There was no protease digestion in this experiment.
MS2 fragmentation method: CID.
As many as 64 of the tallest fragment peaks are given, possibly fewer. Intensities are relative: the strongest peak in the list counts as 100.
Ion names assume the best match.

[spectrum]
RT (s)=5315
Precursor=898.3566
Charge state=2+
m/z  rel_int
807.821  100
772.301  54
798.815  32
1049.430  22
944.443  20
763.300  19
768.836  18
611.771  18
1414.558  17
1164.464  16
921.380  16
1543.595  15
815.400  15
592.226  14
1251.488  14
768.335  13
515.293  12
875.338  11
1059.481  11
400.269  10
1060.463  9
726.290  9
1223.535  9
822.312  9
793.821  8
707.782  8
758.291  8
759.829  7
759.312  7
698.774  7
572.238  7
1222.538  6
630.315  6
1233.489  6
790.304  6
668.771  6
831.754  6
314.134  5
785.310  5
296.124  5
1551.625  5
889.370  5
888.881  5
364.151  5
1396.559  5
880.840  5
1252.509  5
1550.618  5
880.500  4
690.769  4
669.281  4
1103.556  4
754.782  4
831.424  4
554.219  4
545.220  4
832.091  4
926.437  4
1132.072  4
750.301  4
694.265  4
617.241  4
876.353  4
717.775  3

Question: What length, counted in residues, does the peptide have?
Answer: 15 amino acid residues.

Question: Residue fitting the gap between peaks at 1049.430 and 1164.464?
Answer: Taking the difference yields 115.034, in agreement with aspartate (D), residue mass 115.027.

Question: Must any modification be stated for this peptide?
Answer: No, there is none to report.

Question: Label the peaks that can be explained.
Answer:
y3-H2O	364.15
y4	545.22
b11-H2O 2+	617.24
y12-H2O 2+	668.77
b12-H2O 2+	698.77
b12 2+	707.78
y13-H2O 2+	750.30
y13 2+	759.31
b13-H2O 2+	763.30
b13 2+	772.30
b14-H2O 2+	798.82
b14 2+	807.82
b7	822.31
y7	875.34
b8	921.38
b9	1049.43
b10	1164.46
b11-H2O	1233.49
b11	1251.49
b12-H2O	1396.56
b12	1414.56
b13	1543.60

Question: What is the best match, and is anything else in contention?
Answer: YDYGHGEVQDSYEAY, 99%

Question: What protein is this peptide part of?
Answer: KH domain-containing, RNA-binding, signal transduction-associated protein 1 (KHDRBS1, Q07666), residues 397 to 411.

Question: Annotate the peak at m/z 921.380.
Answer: m/z 921.380: b8, the first 8 residues (YDYGHGEV), charge 1+.

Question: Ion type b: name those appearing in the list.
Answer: b7, b8, b9, b10, b11, b12, b13 and b14.

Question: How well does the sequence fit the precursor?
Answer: Against the calculated m/z of 898.3577, the error is -1.3 ppm.